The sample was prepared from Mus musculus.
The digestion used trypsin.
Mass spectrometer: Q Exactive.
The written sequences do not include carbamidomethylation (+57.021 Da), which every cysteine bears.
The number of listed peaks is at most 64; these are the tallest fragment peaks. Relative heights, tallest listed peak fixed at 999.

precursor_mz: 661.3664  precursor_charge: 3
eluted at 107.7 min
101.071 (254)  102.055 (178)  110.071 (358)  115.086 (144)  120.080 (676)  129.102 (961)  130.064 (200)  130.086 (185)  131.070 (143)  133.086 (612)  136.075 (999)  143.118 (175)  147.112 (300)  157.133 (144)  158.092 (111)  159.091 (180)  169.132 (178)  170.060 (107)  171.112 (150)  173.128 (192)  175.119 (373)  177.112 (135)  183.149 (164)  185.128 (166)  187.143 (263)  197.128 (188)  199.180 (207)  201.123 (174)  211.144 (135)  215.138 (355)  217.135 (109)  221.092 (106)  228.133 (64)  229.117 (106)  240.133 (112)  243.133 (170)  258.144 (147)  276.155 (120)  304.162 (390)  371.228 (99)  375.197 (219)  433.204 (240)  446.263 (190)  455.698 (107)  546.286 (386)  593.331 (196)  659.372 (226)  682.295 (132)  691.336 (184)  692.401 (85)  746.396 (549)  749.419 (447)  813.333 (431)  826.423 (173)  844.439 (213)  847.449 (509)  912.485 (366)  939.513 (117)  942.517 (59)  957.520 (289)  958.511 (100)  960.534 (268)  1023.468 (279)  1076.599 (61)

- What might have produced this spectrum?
  * IKELDSGTLIYGVFAVEK (prob. 99%)

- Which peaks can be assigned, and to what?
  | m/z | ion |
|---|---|
| 102.055 | E immonium |
| 120.080 | F immonium |
| 129.102 | y1-H2O |
| 130.086 | y1-NH3 |
| 136.075 | Y immonium |
| 147.112 | y1 |
| 177.112 | b3-H2O(2+) |
| 258.144 | y2-H2O |
| 276.155 | y2 |
| 371.228 | b3 |
| 446.263 | y4 |
| 593.331 | y5 |
| 692.401 | y6 |
| 749.419 | y7 |
| 826.423 | b8-H2O |
| 844.439 | b8 |
| 912.485 | y8 |
| 939.513 | b9-H2O |
| 957.520 | b9 |
Probable co-eluting peptide: IAAEHCMPLLTSLLEER (3+), giving y1 175.119, b2 185.128, y2 304.162, y3 433.204, y4 546.286, y5 659.372, b6 682.295, b7 813.333, y7 847.449, y8 960.534, b9 1023.468